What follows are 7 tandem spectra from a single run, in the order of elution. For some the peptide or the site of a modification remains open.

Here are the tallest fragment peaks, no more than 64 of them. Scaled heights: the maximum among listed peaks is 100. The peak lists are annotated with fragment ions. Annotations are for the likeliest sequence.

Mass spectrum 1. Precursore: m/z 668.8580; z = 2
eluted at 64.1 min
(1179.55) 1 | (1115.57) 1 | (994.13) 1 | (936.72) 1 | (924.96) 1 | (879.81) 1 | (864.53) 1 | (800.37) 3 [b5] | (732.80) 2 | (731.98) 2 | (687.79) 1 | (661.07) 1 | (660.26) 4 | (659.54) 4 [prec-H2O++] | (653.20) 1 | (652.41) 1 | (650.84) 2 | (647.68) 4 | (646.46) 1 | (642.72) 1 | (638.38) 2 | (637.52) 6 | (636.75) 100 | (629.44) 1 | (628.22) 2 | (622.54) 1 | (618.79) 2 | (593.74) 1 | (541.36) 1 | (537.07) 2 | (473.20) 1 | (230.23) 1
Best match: (tmt)-INTIESAGM(ox)R [60%]; or none of these [40%]

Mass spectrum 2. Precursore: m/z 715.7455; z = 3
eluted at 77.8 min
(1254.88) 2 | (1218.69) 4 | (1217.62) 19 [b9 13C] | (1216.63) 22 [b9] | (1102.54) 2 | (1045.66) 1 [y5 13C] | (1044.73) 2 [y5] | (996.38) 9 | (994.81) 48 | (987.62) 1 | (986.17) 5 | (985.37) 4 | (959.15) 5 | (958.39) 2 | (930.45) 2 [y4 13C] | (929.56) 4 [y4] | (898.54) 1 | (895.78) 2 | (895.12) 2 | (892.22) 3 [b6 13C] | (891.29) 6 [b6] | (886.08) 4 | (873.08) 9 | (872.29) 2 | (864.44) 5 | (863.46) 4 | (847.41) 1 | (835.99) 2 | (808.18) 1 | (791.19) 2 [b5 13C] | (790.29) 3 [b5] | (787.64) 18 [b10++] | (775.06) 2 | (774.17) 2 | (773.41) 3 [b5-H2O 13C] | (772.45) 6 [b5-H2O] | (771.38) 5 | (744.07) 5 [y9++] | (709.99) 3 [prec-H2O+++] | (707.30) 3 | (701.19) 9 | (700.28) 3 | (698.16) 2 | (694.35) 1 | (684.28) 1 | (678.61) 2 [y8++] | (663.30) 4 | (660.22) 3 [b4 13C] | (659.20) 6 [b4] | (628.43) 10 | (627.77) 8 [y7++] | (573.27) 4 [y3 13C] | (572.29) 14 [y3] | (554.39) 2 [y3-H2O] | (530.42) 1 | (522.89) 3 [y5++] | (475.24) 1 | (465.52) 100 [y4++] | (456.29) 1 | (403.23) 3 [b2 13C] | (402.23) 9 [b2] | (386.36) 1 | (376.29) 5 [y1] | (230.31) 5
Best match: (tmt)-GDQEMTPIDK(tmt)PVK(tmt) [99%]
Calculated mass: 2144.2120 Da
Bond coverage: 8 of 12
Organism: Paratrimastix pyriformis

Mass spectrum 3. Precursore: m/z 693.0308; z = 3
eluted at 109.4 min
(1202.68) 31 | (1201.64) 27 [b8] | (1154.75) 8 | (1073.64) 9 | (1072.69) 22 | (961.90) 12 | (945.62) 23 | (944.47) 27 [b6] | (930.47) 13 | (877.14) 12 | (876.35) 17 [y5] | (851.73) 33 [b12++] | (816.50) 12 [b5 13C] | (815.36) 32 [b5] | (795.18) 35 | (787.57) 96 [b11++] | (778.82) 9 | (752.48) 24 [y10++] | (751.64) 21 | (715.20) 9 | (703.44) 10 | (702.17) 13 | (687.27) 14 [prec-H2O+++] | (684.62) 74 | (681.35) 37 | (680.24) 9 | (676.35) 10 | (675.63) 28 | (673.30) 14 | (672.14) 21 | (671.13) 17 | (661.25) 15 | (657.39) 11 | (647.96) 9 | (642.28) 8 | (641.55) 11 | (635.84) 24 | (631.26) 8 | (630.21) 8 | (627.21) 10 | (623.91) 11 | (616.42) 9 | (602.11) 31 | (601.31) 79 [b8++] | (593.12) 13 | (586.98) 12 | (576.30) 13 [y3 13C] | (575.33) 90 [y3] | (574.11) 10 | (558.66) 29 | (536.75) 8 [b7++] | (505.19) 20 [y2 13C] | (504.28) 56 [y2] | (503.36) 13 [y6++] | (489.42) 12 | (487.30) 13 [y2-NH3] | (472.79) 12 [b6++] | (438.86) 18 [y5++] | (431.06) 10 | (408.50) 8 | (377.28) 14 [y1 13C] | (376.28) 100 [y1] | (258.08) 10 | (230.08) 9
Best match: (tmt)-TGWQLEQEWDAQK(tmt) [99%]
Calculated mass: 2076.0682 Da
Bond coverage: 8 of 12
Organism: Paratrimastix pyriformis

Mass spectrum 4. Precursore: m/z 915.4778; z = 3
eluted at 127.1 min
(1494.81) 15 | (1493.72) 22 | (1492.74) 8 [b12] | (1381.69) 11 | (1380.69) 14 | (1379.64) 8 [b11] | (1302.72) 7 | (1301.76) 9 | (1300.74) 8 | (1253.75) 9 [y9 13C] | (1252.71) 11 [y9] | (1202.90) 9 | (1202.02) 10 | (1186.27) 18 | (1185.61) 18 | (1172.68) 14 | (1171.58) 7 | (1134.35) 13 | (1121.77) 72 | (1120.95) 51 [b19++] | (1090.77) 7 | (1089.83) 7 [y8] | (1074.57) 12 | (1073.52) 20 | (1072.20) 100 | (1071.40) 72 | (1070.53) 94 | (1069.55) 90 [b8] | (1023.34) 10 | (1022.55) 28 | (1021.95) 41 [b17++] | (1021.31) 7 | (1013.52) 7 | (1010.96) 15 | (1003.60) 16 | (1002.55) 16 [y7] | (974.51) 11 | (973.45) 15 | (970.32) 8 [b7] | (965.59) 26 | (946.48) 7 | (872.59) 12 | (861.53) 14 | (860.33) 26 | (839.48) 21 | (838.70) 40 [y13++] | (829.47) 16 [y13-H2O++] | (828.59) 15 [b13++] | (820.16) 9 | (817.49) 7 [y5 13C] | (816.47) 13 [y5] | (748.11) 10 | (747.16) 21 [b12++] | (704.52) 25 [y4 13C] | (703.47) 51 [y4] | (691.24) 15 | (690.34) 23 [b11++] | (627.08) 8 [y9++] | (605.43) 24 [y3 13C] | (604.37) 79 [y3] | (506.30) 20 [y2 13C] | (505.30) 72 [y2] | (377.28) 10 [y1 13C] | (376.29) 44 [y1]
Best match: (tmt)-YSC(cam)ADGSVPNVIYSGEIVVEK(tmt) [99%]
Calculated mass: 2743.4144 Da
Bond coverage: 11 of 20
Organism: Paratrimastix pyriformis

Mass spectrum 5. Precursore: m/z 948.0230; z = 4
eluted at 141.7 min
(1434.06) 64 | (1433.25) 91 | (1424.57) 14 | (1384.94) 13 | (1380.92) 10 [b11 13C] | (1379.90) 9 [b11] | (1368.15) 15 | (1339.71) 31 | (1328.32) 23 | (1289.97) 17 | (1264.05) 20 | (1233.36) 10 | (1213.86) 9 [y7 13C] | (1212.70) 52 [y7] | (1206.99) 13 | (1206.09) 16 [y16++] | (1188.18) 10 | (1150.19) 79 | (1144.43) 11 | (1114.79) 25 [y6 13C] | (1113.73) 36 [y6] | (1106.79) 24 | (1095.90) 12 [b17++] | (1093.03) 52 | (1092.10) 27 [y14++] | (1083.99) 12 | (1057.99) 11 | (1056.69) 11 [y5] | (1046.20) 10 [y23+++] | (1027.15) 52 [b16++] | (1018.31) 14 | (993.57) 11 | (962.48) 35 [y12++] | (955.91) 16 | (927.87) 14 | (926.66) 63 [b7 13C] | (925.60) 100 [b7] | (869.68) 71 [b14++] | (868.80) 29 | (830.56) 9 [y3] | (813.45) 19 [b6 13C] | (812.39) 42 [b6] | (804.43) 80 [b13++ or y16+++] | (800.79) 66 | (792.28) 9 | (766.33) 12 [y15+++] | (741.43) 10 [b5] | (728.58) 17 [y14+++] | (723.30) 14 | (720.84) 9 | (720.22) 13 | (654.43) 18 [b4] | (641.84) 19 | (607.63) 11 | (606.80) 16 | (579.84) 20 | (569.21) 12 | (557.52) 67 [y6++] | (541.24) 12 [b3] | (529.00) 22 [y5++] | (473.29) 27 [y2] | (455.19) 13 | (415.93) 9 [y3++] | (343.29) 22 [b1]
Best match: (tmt)-LPTISALPLEDNLMEWHC(cam)NLVGPEK(tmt)PK(tmt) [99%]
Calculated mass: 3788.0614 Da
Bond coverage: 18 of 26
Organism: Paratrimastix pyriformis

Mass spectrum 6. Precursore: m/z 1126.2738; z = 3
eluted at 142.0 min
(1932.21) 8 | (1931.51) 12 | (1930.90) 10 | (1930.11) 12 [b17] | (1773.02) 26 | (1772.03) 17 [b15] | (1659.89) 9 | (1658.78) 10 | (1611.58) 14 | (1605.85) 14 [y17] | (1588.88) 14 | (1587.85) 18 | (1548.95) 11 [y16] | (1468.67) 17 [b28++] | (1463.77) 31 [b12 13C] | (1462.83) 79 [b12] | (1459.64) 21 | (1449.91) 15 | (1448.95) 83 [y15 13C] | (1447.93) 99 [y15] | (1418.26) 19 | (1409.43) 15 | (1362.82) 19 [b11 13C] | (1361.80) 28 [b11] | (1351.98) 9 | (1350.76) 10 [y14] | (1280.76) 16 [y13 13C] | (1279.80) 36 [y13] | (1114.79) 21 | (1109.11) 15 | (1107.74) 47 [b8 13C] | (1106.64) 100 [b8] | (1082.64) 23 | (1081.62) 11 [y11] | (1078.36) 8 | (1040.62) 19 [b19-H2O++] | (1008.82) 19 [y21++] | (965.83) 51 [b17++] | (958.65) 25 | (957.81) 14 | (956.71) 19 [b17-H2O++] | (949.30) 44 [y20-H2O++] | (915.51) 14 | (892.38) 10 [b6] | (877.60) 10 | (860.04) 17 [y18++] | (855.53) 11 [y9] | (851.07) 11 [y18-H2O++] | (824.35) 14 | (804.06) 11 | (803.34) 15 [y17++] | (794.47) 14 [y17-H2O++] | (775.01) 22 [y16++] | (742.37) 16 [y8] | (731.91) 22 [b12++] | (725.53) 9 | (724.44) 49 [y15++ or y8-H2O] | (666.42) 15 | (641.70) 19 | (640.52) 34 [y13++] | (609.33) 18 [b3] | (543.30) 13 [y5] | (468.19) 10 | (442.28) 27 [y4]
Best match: (tmt)-TFMPGETLPSATPVIGTPAPTPELGAATPAVR [99%]
Calculated mass: 3375.7951 Da
Bond coverage: 16 of 31
Organism: Paratrimastix pyriformis

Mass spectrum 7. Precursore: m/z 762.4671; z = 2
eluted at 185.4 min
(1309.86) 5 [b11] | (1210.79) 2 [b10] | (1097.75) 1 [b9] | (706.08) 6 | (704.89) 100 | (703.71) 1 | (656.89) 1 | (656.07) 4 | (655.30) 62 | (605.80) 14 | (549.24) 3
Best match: (tmt)-IGAGLLEDVLVVP [90%]
Calculated mass: 1522.9173 Da
Bond coverage: 3 of 12
Organism: Paratrimastix pyriformis

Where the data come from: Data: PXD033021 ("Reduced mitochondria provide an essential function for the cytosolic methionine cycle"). Taxonomy: Paratrimastix pyriformis. The sample: material: cells; tmt channels: differential centrifugation subcellular fractions (LOPIT). The peptides result from digestion with trypsin. Tandem mass spectra were obtained on Orbitrap Fusion by means of CID fragmentation. Fragment masses are of low resolution, good to about 0.5 m/z.